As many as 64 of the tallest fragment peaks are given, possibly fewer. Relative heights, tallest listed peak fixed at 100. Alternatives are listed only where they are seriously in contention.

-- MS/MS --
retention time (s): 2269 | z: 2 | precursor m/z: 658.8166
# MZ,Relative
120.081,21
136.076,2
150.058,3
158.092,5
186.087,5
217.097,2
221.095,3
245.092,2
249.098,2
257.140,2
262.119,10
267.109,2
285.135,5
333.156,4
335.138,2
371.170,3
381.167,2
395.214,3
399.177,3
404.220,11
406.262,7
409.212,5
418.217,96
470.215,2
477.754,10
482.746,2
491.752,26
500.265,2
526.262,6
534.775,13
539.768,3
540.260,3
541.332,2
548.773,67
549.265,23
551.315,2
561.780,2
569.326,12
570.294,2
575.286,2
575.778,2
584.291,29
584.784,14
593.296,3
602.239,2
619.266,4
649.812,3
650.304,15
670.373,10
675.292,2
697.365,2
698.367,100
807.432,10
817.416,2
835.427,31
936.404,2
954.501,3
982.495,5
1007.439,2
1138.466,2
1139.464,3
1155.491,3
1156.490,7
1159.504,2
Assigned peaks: {"120.081": "imm F", "136.076": "imm Y", "150.058": "y1", "158.092": "int NA-CO", "186.087": "int NA", "221.095": "y2", "249.098": "int EH-H2O", "257.140": "int HF-CO", "262.119": "int FN", "267.109": "int EH", "285.135": "int HF", "333.156": "int FNA", "335.138": "y3", "399.177": "int HFN", "406.262": "b1", "409.212": "b4-H2O²⁺", "418.217": "b4²⁺", "470.215": "int HFNA", "482.746": "b5-H2O²⁺", "491.752": "b5²⁺", "539.768": "b6-H2O²⁺", "540.260": "b6-NH3²⁺", "541.332": "a2", "548.773": "b6²⁺", "551.315": "b2-H2O", "569.326": "b2", "575.286": "b7-H2O²⁺", "575.778": "b7-NH3²⁺", "584.291": "b7²⁺", "602.239": "y5-NH3", "619.266": "y5", "649.812": "parent-H2O²⁺", "650.304": "parent-NH3²⁺", "670.373": "a3", "698.367": "b3", "807.432": "a4", "817.416": "b4-H2O", "835.427": "b4", "954.501": "a5", "982.495": "b5"}
Call: [+304.2071]-TYEHFNAM (very high, 99%)
Monoisotopic mass: 1315.6192 Da | Bond coverage: 7 of 7 | Source protein: NADPH--cytochrome P450 reductase (Por, P37040) | Organism: Mus musculus | Measured neutral mass: 1315.619 Da | Order not fixed by the main ion series: none

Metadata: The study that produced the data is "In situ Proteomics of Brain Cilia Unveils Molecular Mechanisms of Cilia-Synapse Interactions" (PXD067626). The material is from Mus musculus. Sample details: extract: streptavidin-enriched biotinylated proteins; fraction: fraction 4. The digesting enzyme was trypsin. Ions fragmented via HCD.